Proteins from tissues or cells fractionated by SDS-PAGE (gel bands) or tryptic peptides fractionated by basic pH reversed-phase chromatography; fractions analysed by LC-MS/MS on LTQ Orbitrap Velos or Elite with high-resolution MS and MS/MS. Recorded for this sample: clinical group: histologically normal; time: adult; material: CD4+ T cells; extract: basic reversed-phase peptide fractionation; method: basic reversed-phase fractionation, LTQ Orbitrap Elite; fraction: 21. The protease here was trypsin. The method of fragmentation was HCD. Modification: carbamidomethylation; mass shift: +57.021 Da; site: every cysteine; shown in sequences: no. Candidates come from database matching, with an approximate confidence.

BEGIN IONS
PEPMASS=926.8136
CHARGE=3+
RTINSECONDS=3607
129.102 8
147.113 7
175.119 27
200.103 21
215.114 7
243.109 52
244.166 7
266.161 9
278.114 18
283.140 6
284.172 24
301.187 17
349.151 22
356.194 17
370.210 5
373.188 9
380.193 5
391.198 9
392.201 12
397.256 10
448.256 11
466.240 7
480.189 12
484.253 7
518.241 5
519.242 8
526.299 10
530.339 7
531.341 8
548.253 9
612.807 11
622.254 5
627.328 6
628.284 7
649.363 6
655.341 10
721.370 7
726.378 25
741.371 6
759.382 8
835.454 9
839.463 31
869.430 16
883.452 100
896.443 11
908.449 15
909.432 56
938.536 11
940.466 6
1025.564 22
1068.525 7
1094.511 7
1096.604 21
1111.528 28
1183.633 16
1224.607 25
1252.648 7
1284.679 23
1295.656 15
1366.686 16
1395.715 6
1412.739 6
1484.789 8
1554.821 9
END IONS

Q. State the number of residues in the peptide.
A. A total of 25 residues.

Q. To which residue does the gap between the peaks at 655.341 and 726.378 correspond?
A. Gap: 71.037 | Match: alanine (A) | Residue mass: 71.037

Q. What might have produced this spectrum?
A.
- [Carbamyl]-AQIQQFHSQIAAQTSASVLAEELHK, probability 0.99

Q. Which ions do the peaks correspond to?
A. y1-H2O = 129.102; y1 = 147.113; int(AQ) = 200.103; a2 = 215.114; b2 = 243.109; y2-H2O = 266.161; y2 = 284.172; b3 = 356.194; int(QIQ) = 370.210; int(ELH) = 380.193; y3 = 397.256; b4-H2O = 466.240; b4 = 484.253; y4 = 526.299; b10^2+ = 612.807; y5 = 655.341; y6 = 726.378; b6-H2O = 741.371; b6 = 759.382; y7 = 839.463; b7 = 896.443; y8 = 938.536; y9 = 1025.564; b9-NH3 = 1094.511; y10 = 1096.604; b9 = 1111.528; y11 = 1183.633; b10 = 1224.607; y12 = 1284.679; b11 = 1295.656; b12 = 1366.686; y13-NH3 = 1395.715; y13 = 1412.739; y15 = 1554.821

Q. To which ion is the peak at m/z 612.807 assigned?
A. The m/z 612.807 peak is b10^2+, meaning the first 10 residues (AQIQQFHSQI), charge 2+.

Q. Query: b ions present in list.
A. b2, b3, b4, b6, b7, b9, b10, b11 and b12.

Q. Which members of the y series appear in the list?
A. y1, y2, y3, y4, y5, y6, y7, y8, y9, y10, y11, y12, y13 and y15.